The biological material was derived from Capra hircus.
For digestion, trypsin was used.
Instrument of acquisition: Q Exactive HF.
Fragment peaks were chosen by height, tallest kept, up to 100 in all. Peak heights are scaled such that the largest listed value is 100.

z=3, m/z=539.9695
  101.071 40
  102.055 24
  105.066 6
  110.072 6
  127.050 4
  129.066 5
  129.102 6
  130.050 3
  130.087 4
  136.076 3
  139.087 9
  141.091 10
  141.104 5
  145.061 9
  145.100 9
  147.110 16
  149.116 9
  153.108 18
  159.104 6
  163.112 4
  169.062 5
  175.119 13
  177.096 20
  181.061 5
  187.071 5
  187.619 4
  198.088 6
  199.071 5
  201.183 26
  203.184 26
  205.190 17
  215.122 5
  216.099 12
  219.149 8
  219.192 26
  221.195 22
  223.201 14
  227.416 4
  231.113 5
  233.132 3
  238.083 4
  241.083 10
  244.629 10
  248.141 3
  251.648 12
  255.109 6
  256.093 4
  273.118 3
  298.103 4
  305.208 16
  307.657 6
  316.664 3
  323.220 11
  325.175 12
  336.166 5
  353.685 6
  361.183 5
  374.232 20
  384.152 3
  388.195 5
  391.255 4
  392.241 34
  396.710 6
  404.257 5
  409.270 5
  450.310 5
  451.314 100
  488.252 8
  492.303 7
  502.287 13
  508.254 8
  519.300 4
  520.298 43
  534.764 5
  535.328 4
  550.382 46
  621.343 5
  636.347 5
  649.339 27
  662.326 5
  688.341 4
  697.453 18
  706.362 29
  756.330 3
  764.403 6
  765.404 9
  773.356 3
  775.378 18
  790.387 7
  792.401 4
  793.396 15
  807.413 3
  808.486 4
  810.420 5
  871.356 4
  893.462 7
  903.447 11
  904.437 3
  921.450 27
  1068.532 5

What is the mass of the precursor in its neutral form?
Result 1616.887 Da; calc: (m/z − 1.00728) × 3.

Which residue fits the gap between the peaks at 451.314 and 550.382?
The separation is 99.068, consistent with valine (V) at residue mass 99.068.

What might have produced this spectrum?
(+304.21)-SQEGSQFVK(+304.21)
ID confidence: 0.99

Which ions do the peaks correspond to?
451.31 -> y1, 550.38 -> y2, 697.45 -> y3, 392.24 -> b1, 520.30 -> b2, 649.34 -> b3, 706.36 -> b4, 793.40 -> b5, 921.45 -> b6, 808.49 -> y4-NH3, 502.29 -> b2-H2O, 775.38 -> b5-H2O, 903.45 -> b6-H2O, 492.30 -> a2, 621.34 -> a3, 273.12 -> internal-GSQ, 101.07 -> Imm-Q, 102.06 -> Imm-E, 305.21 -> tag ion

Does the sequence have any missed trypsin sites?
Zero.